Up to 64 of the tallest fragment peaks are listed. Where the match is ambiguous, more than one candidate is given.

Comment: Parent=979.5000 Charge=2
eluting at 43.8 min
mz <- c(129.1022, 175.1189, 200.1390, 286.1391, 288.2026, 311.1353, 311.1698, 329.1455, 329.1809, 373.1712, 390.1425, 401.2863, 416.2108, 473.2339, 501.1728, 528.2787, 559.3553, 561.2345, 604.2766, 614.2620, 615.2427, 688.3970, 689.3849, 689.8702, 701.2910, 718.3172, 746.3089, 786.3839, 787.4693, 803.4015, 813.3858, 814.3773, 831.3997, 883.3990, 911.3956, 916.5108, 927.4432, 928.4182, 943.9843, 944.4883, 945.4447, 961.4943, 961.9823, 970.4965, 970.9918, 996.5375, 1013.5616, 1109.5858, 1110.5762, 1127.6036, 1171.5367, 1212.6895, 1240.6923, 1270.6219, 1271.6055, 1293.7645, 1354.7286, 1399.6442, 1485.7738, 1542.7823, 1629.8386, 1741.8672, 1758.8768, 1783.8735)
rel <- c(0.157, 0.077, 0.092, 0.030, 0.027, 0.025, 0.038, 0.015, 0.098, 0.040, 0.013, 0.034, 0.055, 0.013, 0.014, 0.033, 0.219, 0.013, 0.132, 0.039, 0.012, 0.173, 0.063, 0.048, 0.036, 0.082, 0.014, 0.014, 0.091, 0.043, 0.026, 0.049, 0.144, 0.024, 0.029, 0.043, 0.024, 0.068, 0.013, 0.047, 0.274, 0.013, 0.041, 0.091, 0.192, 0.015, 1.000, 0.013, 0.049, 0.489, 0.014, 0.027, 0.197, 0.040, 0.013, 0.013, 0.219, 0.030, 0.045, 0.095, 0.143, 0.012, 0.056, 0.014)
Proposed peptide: [Carbamyl]-RESGMNLNPEVEGTLIR (90%)
Mods: carbamylation on the N-terminus; Theoretical neutral mass: 1956.9687 Da; Error: +8.5 ppm; Share of listed intensity explained: 64%; From protein: Ribosome-recycling factor, mitochondrial (MRRF, Q96E11); Organism: Homo sapiens; Neutral mass: 1956.985 Da; Order taken from the database: G13-T14
Interpreted peaks: 175.1189: y1, 286.1391: int. VEG, 288.2026: y2, 390.1425: int. SGMN, 401.2863: y3, 559.3553: y5, 688.3970: y6, 787.4693: y7, 916.5108: y8, 970.4965: precursor-H2O^2+, 970.9918: precursor-NH3^2+, 996.5375: y9-NH3, 1013.5616: y9, 1109.5858: y10-H2O, 1110.5762: y10-NH3, 1127.6036: y10, 1240.6923: y11, 1354.7286: y12, 1399.6442: b12, 1485.7738: y13, 1542.7823: y14, 1629.8386: y15, 1741.8672: y16-NH3, 1758.8768: y16, 1783.8735: b16

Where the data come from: Sample: Homo sapiens. Dissociation method: HCD.